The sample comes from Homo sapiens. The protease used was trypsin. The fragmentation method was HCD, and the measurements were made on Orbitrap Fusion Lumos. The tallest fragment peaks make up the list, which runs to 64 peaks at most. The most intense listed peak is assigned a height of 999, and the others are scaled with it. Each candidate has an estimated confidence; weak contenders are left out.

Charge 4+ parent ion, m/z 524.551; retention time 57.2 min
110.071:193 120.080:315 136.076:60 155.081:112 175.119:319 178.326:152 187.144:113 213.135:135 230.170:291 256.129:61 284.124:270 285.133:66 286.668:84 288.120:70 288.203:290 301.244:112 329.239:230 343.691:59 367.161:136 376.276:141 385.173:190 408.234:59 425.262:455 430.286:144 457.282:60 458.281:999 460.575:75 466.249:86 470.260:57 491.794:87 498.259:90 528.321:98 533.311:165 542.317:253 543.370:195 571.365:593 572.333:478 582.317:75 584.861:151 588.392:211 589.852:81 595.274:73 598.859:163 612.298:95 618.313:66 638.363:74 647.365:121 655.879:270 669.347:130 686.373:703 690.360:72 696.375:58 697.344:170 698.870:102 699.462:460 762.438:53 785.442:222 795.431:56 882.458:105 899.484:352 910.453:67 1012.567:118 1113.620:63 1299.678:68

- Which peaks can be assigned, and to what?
  y5 686.373
y4 572.333
b4 699.462
y3 425.262
y7 899.484
y1 175.119
F immonium 120.080
whole tag 230.170
y2 288.203
internal PGE 284.124
b10++ 655.879
b8++ 542.317
y6 785.442
H immonium 110.071
internal PGET 385.173
b8-H2O++ 533.311
b9++ 598.859
y3++ 213.135
y5-NH3 669.347
b10-NH3++ 647.365
y8 1012.567
internal PG 155.081
y7-NH3 882.458
y12++ 698.870
internal PGETLN 612.298
internal PGETL 498.259
b7++ 491.794
y12+++ 466.249
y4++ 286.668
b9-H2O++ 589.852
y12-NH3++ 690.360
internal GET 288.120
y11 1299.678
internal FH 285.133
y9 1113.620
y3-NH3 408.234
y5++ 343.691
b12++ 762.438

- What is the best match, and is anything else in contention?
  {"VELK[TMT6plex]PGETLNVNFHLR": 0.99}

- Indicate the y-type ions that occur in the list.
  y1, y2, y3, y4, y5, y6, y7, y8, y9, y11 and y12.